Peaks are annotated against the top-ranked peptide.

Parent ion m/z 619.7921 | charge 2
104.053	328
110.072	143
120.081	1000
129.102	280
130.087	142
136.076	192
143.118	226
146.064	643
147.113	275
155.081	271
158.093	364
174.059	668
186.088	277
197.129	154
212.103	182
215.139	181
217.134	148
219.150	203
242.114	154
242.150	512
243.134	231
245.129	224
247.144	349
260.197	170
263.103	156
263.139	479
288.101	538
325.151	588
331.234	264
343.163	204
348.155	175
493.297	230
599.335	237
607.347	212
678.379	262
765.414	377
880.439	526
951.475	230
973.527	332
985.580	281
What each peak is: 147.113 [y1], 260.197 [y2], 331.234 [y3], 607.347 [y5], 678.379 [y6], 765.414 [y7], 880.439 [y8], 951.475 [y9], 174.059 [b1], 288.101 [b2], 129.102 [y1-H2O], 130.087 [y1-NH3], 146.064 [a1], 158.093 [int NA-CO], 186.088 [int NA], 348.155 [int AFE], 104.053 [M immonium], 120.081 [F immonium]
Best hit: (ac)-MNADSAFEALK
Conf.: 0.99
Other candidates: nothing close
Precursor error: +3.8 ppm | Explained intensity: 54% | Cleavages seen: 9 of 10 | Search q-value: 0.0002 | Source protein: Uncharacterized protein LOC116300908 (LOC116300908, A0A6P8IGD0) | Position in protein: 1-11 | Order not fixed by the main ion series: F7-E8

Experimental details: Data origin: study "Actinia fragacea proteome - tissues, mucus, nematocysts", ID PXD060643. In terms of species, the sample is from Actinia fragacea. Conditions of this sample: extract: SDT buffer protein extract, trypsin digest. Protease for the digest: trypsin. Note that the data were acquired on Q Exactive HF with HCD fragmentation.